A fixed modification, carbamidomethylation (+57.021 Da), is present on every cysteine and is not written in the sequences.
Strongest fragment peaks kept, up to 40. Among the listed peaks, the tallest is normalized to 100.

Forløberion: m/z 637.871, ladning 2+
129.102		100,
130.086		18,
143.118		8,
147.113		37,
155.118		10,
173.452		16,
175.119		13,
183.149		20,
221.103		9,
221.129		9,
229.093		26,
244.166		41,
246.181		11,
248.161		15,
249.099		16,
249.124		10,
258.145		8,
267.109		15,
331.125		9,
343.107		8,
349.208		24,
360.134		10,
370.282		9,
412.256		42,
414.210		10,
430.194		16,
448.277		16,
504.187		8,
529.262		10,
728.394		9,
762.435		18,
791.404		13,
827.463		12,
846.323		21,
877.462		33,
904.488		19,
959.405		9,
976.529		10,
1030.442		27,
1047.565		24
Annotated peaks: 147.113 y1 +K, 248.161 y2 +T, 349.208 y3 +T, 448.277 y4 +V, 762.435 y8, 877.462 y9 +D, 976.529 y10 +V, 1047.565 y11 +A, 728.394 b8, 827.463 b9 +V, 129.102 y1-H2O, 130.086 y1-NH3, 331.125 DSGA internal
Putative peptide: KVAVDSGAVVTTK
Probability: 99%
Runners-up: none
Modifications: none; Elemental formula: C55H99N15O19; Bonds covered: 9 of 12; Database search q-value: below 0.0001; Taxon: Fusobacterium nucleatum; Measured neutral mass: 1273.727 Da; Order not fixed by the main ion series: K1-V2, S6-A8

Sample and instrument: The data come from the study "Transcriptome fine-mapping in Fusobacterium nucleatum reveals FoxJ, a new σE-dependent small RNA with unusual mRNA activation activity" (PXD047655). The material is from Fusobacterium nucleatum subsp. nucleatum ATCC 23726. The sample: strain: ATCC 23726; material: cells; genome: NZ_CP028109.1. Proteolysis was carried out with trypsin. The mass spectrometer used was Orbitrap Fusion, with HCD as the fragmentation method.